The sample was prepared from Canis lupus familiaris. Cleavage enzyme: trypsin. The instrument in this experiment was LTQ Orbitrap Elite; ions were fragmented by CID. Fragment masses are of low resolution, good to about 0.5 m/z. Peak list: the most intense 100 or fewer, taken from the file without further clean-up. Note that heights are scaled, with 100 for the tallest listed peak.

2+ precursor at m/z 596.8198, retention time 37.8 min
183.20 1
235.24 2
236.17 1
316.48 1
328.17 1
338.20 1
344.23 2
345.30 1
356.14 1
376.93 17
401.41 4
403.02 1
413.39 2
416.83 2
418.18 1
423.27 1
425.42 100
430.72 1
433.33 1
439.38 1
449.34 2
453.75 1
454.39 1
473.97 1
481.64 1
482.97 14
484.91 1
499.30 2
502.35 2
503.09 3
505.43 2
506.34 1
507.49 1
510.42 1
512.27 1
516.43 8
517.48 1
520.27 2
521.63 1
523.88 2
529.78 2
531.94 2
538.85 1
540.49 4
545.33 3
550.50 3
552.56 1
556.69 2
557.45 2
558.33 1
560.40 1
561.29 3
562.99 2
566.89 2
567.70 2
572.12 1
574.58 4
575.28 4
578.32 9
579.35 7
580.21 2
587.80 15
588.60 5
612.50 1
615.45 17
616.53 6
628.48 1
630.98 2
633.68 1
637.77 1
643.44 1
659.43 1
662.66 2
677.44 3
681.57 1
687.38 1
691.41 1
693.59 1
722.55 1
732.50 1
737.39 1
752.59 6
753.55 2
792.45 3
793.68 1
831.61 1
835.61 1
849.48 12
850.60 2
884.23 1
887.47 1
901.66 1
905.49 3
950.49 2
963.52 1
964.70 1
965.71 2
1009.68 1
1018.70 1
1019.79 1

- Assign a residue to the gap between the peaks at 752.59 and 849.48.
  The gap comes to 96.89. The residue that fits is proline (P), residue mass 97.05.

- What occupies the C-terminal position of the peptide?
  The residue is arginine (R).

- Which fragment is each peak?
  344.23 b(3), 376.93 y(6)^2, 401.41 y(3), 425.42 y(7)^2, 482.97 y(8)^2, 499.30 y(4)-17, 516.43 y(4), 517.48 y(4) isotope, 540.49 y(9)^2, 561.29 b(5)-17, 578.32 b(5), 587.80 prec-18^2, 615.45 y(5), 616.53 y(5) isotope, 677.44 b(6), 752.59 y(6), 753.55 y(6) isotope, 792.45 b(7), 849.48 y(7), 850.60 y(7) isotope, 905.49 b(8)

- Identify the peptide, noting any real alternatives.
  {"LDDPHVDIIR": 0.99}